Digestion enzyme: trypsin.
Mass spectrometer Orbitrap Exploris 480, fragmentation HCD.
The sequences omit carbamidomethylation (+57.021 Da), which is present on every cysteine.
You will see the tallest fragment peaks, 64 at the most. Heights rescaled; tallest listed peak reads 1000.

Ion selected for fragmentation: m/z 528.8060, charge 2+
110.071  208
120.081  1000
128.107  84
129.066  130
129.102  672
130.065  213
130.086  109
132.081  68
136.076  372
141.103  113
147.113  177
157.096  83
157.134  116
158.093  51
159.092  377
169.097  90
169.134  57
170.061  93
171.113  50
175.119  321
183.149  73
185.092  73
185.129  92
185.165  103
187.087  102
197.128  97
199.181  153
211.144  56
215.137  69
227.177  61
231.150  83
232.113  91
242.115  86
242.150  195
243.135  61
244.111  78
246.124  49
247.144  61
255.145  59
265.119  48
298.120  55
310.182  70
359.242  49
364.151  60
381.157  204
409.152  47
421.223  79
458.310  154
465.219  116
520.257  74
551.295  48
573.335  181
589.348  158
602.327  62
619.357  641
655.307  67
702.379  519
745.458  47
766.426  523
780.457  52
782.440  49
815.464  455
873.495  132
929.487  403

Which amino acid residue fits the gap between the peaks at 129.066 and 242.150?
The spacing comes out at 113.084. That corresponds to leucine or isoleucine (L/I), residue mass 113.084.

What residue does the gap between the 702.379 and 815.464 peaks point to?
Spacing 113.085 -> leucine or isoleucine (L/I), residue mass 113.084.

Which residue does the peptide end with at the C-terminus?
Arginine (R)

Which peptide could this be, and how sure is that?
GAIIEDVIAR, probability 0.99

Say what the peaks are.
175.119 y(1) +R, 359.242 y(3) +IA, 458.310 y(4) +V, 573.335 y(5) +D, 702.379 y(6) +E, 815.464 y(7) +I, 129.066 b(2) +GA, 242.150 b(3) +I, 158.093 y(1)-NH3